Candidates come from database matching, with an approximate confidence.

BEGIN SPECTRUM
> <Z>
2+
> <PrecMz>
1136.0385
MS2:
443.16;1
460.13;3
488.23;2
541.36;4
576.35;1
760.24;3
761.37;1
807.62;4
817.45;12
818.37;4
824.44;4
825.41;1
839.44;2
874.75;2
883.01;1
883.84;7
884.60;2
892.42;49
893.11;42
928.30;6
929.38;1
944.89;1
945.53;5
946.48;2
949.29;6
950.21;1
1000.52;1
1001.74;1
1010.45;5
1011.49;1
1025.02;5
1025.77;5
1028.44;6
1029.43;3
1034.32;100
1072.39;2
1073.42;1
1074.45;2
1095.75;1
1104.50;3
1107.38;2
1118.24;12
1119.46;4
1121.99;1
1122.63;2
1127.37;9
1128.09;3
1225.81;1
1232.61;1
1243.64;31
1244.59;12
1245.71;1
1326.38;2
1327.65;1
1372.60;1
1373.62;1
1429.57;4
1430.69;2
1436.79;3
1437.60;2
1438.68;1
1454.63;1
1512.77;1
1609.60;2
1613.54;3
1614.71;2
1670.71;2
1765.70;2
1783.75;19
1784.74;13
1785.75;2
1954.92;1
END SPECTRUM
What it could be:
1. GFP(ox)GLP(ox)GPSGEP(ox)GKQGPSGASGER 0.98
PTMs: oxidation on P3, oxidation on P6 and oxidation on P12 | Formula: C95H147N29O36 | Calculated monoisotopic mass: 2270.0564 Da | Share of listed intensity explained: 70% | Source protein: Collagen alpha-1(I) chain (COL1A1, P02452) | Residues: 971-994 | Taxon: Homo sapiens
Identified fragments: y22^2+ = 1034.32, y19^2+ = 892.42, y13 = 1243.64, y19 = 1783.75, y19 13C = 1784.74, y13 13C = 1244.59, y9 = 817.45, precursor-18^2+ = 1127.37, y20^2+ = 949.29, y10-17 = 928.30, b11 = 1028.44, y10 = 945.53, b11-18 = 1010.45, y22-18^2+ = 1025.02, y17^2+ = 807.62, y9 13C = 818.37, y15 = 1429.57, b9-18 = 824.44, b15-18 = 1436.79, y8 = 760.24, b11 13C = 1029.43, a5 = 460.13, y15 13C = 1430.69, y18 = 1670.71, y10 13C = 946.48, b9-18 13C = 825.41, y8 13C = 761.37, y10-17 13C = 929.38, b11-18 13C = 1011.49

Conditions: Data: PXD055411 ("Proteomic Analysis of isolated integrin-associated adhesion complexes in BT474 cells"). In terms of species, the sample is from Homo sapiens. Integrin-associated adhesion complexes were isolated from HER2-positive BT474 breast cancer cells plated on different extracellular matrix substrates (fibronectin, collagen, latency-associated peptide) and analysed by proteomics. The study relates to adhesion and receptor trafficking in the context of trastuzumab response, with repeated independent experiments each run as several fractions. Sample details: strain: BT474; material: isolated integrin-associated adhesion complexes. Instrument for these spectra: LTQ FT. Low-resolution MS/MS; allow 0.5 m/z on fragment masses.